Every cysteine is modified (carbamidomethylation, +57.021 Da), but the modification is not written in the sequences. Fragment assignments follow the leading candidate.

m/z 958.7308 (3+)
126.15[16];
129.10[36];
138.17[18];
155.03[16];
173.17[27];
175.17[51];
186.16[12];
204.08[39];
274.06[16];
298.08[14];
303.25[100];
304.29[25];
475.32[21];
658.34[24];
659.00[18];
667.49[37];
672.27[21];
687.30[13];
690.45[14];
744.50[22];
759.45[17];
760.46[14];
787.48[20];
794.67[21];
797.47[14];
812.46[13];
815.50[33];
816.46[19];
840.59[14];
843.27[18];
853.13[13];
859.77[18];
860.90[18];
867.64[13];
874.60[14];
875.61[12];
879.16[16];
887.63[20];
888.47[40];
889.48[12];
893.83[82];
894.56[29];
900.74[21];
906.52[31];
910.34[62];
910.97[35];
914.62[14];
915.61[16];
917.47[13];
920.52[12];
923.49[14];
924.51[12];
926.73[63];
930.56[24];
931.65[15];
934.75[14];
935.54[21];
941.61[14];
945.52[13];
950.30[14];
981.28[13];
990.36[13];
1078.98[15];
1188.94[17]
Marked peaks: no ion series assigned
Best candidate: no confident match

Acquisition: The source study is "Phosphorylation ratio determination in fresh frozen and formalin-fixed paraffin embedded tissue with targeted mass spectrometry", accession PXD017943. Sample: Homo sapiens. Experimental condition: material: fresh frozen brain tissue; clinical group: normal brain. The peptides were measured on Orbitrap Fusion Lumos. Low-resolution MS/MS; allow 0.5 m/z on fragment masses.